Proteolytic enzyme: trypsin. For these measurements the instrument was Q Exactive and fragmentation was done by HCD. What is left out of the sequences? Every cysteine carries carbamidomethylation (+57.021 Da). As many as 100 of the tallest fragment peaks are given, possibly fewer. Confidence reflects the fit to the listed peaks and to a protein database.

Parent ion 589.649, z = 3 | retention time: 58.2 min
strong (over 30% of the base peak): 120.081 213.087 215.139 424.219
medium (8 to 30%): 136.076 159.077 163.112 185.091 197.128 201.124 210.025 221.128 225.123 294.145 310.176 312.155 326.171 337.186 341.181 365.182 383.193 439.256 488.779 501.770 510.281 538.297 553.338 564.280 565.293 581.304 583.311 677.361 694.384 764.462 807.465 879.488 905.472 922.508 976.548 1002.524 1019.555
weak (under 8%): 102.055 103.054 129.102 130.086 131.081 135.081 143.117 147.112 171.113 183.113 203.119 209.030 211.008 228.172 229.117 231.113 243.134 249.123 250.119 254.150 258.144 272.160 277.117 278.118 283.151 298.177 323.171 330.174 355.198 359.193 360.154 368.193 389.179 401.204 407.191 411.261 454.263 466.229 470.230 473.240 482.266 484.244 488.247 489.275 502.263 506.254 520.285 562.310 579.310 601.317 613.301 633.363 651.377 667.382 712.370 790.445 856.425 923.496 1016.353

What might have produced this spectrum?
ELSAVTFPDIIR[+0.9840]NYK (probable)

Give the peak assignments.
102.06 [a1], 120.08 [imm. F], 129.10 [y1-H2O], 130.09 [y1-NH3], 131.08 [SA-CO internal], 136.08 [imm. Y], 143.12 [AV-CO internal], 147.11 [y1], 159.08 [SA internal], 171.11 [AV internal], 183.11 [LS-H2O internal], 185.09 [PD-CO internal], 201.12 [LS internal], 213.09 [PD internal], 215.14 [a2], 221.13 [TF-CO internal], 225.12 [b2-H2O], 229.12 [DI internal], 231.11 [TF-H2O internal], 243.13 [b2], 249.12 [TF internal], 254.15 [LSA-H2O internal], 258.14 [SAV internal], 272.16 [LSA internal], 310.18 [y2], 312.16 [b3-H2O], 326.17 [PDI internal], 359.19 [SAVT internal], 360.15 [FPD internal], 383.19 [b4-H2O], 401.20 [b4], 407.19 [y3-NH3], 424.22 [y3], 439.26 [PDII internal], 473.24 [FPDI internal], 482.27 [b5-H2O], 501.77 [y8-NH3²⁺], 510.28 [y8²⁺], 564.28 [y4-NH3], 581.30 [y4], 583.31 [b6-H2O], 601.32 [b6], 677.36 [y5-NH3], 694.38 [y5], 790.45 [y6-NH3], 807.47 [y6], 905.47 [y7-NH3], 922.51 [y7], 1002.52 [y8-NH3], 1019.56 [y8]

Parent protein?
Signal transducer and activator of transcription 1-alpha/beta (STAT1, P42224), residues 638 to 652.

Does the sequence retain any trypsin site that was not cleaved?
No.

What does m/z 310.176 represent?
m/z 310.176 is assigned as y2, that is, the last 2 residues (YK), charge 1+.

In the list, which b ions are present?
b2, b4 and b6.